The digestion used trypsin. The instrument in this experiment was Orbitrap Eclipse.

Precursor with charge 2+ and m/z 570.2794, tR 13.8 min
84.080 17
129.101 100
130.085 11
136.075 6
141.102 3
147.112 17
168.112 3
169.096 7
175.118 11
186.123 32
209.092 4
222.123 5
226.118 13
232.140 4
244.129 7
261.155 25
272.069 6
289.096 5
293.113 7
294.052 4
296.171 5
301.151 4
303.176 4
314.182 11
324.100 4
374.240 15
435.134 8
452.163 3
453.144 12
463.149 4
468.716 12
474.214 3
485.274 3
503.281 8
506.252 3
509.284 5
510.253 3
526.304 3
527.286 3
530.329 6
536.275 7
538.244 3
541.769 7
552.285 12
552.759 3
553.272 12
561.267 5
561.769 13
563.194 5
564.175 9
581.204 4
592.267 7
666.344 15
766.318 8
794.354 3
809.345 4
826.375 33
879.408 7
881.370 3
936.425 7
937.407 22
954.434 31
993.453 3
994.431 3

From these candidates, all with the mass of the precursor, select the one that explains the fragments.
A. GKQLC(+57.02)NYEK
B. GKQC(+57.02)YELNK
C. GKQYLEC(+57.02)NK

B, which is GKQC(+57.02)YELNK.

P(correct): 99%
Peak identities: {"147.112": "y1 +K", "261.155": "y2 +N", "374.240": "y3 +L", "503.281": "y4 +E", "666.344": "y5 +Y", "826.375": "y6 +C(+57.02)", "954.434": "y7 +Q", "541.769": "y8++ +K", "186.123": "b2 +GK", "314.182": "b3 +Q", "474.214": "b4 +C(+57.02)", "766.318": "b6 +YE", "879.408": "b7 +L", "993.453": "b8 +N", "129.101": "y1-H2O", "130.085": "y1-NH3", "244.129": "y2-NH3", "485.274": "y4-H2O", "809.345": "y6-NH3", "936.425": "y7-H2O", "937.407": "y7-NH3", "468.716": "y7-H2O++", "168.112": "b2-H2O", "169.096": "b2-NH3", "296.171": "b3-H2O", "561.267": "precursor-H2O++", "561.769": "precursor-NH3++", "289.096": "int. QC(+57.02)", "293.113": "int. YE", "324.100": "int. C(+57.02)Y", "435.134": "int. C(+57.02)YE-H2O", "453.144": "int. C(+57.02)YE", "581.204": "int. QC(+57.02)YE", "84.080": "imm(K-NH3)", "136.075": "imm(Y)"}